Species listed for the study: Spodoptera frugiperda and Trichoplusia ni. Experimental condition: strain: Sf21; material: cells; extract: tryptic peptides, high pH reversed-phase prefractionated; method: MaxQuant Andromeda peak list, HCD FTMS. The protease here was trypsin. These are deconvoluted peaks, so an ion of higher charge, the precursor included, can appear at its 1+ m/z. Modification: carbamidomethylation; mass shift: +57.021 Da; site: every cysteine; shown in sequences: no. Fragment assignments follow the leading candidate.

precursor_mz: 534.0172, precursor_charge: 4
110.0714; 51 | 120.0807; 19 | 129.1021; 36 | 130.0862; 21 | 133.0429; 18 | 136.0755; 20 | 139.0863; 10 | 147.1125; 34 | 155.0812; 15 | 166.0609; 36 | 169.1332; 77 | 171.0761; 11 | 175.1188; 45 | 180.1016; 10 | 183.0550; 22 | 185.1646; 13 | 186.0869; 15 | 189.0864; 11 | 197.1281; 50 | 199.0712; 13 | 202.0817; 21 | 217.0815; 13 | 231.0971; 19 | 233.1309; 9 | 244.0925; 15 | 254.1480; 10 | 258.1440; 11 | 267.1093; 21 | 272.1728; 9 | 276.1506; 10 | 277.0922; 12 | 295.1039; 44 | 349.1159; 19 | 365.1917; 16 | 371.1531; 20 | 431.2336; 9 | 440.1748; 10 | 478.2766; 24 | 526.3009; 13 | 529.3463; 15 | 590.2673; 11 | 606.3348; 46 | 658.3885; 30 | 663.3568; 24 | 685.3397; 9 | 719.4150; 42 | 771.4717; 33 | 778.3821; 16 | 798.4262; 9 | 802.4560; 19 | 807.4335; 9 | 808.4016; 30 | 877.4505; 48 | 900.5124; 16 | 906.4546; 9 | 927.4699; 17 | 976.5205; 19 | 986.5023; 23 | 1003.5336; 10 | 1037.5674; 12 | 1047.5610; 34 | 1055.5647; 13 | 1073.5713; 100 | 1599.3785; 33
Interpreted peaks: y1 +K at 147.11 | y4 +HLE at 526.30 | y5 +H at 663.36 | y6 +D at 778.38 | y7 +V at 877.45 | y8 +V at 976.52 | y9 +P at 1073.57 | b2 +ES at 217.08 | y1-H2O at 129.10 | y1-NH3 at 130.09 | y2-H2O at 258.14 | y9-H2O at 1055.56 | b2-H2O at 199.07 | b4-H2O at 371.15 | a2 at 189.09 | int PVVDHH at 685.34 | H immonium at 110.07
Top candidate: ESATSEDQLVPVVDHHLEK
How sure: near certain, 99%
Could also be: none in contention
Precursor mass error: +0.5 ppm
Explained intensity: 31%
Backbone bonds with an ion: 8 of 18
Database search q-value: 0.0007
Taxon: Spodoptera frugiperda
Observed mass: 2132.040 Da
Stretches of unproven order: E1-S2, A3-V10, H16-E18